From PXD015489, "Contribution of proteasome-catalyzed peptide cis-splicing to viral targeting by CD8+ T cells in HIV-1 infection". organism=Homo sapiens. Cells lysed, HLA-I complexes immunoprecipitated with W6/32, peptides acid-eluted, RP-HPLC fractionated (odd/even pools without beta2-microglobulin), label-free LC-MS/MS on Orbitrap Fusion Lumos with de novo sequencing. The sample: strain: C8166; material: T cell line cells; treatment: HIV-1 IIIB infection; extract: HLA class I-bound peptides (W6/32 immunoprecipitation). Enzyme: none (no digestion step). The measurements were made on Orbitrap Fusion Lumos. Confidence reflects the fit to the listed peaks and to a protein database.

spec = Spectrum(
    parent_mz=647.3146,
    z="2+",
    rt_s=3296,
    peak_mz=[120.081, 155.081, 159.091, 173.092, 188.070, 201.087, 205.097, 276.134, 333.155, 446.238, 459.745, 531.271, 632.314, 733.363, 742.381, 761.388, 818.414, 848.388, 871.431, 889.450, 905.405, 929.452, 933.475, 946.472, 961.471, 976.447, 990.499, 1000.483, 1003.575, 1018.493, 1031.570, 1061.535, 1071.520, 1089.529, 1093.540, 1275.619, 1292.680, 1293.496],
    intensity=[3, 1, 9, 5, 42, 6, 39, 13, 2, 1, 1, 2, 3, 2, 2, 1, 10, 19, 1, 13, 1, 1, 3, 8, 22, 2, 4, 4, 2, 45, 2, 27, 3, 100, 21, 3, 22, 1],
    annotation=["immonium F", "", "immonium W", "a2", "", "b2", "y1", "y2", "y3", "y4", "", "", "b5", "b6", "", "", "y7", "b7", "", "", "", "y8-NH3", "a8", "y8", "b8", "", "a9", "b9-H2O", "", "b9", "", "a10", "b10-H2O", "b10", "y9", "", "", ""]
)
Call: AEFQRTDLGAW, probability 0.99
Modifications: none
Molecular formula: C58H84N16O18
Precursor error: -0.2 ppm
Cleavages seen: 9 of 10
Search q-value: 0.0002